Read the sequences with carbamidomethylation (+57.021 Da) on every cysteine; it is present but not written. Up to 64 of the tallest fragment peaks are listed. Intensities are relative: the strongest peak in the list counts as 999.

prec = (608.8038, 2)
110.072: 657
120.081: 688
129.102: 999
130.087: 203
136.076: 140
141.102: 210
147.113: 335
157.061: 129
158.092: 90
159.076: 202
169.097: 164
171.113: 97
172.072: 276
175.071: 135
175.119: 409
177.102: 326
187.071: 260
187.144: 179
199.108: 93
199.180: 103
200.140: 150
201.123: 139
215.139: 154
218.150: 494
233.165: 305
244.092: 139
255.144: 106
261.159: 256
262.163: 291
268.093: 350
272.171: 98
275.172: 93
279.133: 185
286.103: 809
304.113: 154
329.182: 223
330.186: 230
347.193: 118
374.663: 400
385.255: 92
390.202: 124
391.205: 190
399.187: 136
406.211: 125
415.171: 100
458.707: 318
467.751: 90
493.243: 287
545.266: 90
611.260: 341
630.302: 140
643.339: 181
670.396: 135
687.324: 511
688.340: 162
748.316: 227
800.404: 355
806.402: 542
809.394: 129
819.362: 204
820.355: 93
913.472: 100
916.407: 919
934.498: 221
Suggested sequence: DSTLIGHSMGAK, probability 0.99
Modifications: none
Cleavages seen: 9 of 11
From protein: Mitochondrial hydrolase (NCU01454, A3RNH6)
Precursor neutral mass: 1215.593 Da
Residues the ladder does not order: D1-T3
Peaks accounted for: 147.11 y_1 +K, 218.15 y_2 +A, 275.17 y_3 +G, 406.21 y_4 +M, 493.24 y_5 +S, 630.30 y_6 +H, 687.32 y_7 +G, 800.40 y_8 +I, 304.11 b_3 +DST, 129.10 y_1-H2O, 130.09 y_1-NH3, 200.14 y_2-H2O, 201.12 y_2-NH3, 286.10 b_3-H2O, 399.19 b_4-H2O, 175.07 a_2, 110.07 imm(H)

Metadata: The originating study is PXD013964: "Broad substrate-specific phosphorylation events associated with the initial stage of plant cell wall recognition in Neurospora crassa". Sampled organism(s): Neurospora crassa. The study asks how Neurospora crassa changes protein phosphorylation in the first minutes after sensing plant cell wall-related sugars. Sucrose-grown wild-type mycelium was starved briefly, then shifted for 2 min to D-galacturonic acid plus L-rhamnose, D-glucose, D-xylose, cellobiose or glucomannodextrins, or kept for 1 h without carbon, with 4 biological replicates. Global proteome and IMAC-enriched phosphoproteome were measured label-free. Sample details: strain: FGSC 2489; genotype: wild type; medium: Vogel's salts, pre-grown on 2% sucrose; treatment: glucomannodextrins; dose: 2 mM; time: 2 minute. Digestion of the proteins employed trypsin. Spectra from Q Exactive.